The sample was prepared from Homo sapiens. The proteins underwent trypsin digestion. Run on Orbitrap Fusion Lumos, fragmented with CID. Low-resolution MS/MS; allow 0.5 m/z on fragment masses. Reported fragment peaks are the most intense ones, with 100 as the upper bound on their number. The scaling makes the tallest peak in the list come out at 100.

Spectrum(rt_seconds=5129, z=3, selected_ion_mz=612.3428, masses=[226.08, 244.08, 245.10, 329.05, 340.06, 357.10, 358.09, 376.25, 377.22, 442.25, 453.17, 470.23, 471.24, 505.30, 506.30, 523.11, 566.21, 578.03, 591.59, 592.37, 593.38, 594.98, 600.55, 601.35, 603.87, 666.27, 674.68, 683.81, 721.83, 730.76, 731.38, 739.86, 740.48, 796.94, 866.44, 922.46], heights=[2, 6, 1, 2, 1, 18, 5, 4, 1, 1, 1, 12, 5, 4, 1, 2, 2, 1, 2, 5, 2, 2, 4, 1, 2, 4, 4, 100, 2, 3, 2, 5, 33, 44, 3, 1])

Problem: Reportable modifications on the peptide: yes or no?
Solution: Modified: yes (a TMT 6/10/11-plex tag on K14).

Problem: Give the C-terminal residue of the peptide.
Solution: K = lysine.

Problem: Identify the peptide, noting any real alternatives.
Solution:
#1 NELLPSHPLELSEK(tmt)	0.99

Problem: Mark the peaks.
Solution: 683.81 (y10^2+), 796.94 (y12^2+), 357.10 (b3), 470.23 (b4), 244.08 (b2), 739.86 (y11^2+), 358.09 (b3 13C), 471.24 (b4 13C), 592.37 (y3), 376.25 (y1), 505.30 (y2), 593.38 (y3 13C), 591.59 (y8^2+), 506.30 (y2 13C), 377.22 (y1 13C)

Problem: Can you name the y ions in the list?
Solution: y1, y2, y3, y8, y10, y11 and y12.

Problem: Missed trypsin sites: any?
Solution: Missed cleavages: none.

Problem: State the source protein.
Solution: Proteasome maturation protein (POMP, Q9Y244), residues 40 to 53.